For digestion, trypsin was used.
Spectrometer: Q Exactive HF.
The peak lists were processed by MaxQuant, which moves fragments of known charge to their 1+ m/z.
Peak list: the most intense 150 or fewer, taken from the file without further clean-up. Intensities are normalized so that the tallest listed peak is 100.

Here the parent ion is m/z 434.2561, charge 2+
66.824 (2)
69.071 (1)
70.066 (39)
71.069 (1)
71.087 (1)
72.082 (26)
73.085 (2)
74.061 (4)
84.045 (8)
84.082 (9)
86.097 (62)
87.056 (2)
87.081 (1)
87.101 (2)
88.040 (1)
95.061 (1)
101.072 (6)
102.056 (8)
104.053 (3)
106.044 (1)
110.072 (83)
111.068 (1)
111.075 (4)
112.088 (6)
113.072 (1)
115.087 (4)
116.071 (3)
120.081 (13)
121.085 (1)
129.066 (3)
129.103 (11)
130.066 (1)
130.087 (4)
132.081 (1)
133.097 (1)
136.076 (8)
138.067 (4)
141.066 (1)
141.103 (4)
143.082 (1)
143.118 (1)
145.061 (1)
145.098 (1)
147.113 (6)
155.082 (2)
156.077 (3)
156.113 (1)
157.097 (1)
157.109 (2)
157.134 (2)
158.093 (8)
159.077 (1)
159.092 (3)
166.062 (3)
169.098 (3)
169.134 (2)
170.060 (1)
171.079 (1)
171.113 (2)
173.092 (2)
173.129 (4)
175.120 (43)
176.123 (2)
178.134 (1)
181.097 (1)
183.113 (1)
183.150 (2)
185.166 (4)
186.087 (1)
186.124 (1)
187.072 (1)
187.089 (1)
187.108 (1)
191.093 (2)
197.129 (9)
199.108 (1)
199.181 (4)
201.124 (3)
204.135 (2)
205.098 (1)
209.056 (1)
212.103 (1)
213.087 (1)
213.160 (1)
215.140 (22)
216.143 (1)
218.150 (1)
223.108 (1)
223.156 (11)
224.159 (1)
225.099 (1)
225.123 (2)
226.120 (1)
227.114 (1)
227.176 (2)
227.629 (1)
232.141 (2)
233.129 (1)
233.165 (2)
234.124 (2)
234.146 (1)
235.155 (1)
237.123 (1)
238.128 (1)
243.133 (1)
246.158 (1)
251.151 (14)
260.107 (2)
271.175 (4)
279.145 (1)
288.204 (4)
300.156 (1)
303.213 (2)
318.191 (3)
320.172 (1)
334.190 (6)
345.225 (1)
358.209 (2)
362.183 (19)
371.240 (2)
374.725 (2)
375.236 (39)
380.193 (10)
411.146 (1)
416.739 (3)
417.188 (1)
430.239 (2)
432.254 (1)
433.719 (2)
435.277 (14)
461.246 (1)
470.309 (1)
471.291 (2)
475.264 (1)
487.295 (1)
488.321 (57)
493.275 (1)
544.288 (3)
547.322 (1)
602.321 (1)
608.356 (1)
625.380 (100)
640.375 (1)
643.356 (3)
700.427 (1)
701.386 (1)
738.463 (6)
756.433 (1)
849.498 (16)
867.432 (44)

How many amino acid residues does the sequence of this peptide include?
7 residues long.

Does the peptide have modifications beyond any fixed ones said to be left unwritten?
No, nothing to report.

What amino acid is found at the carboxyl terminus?
Arginine (R)

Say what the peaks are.
y1 +R 175.120
y2 +I 288.204
y3 +S 375.236
y4 +L 488.321
y5 +H 625.380
y6 +L 738.463
b2 +EL 243.133
b3 +H 380.193
b4 +L 493.275
y1-H2O 157.109
y1-NH3 158.093
y2-NH3 271.175
y3-NH3 358.209
y4-H2O 470.309
y4-NH3 471.291
y5-NH3 608.356
b2-H2O 225.123
b3-H2O 362.183
b4-H2O 475.264
a1 102.056
a2 215.140
internal LS-CO 173.129
internal LS-H2O 183.113
internal LS 201.124
internal LH-CO 223.156
internal LH 251.151
E-H2O immonium 84.045
L/I immonium 86.097
H immonium 110.072
R-NH3 immonium 112.088
L/I immonium 13C 87.101
H immonium 13C 111.075
y1 13C 176.123
a2 13C 216.143
internal LH-CO 13C 224.159

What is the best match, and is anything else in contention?
ELHLSIR
How sure: 0.99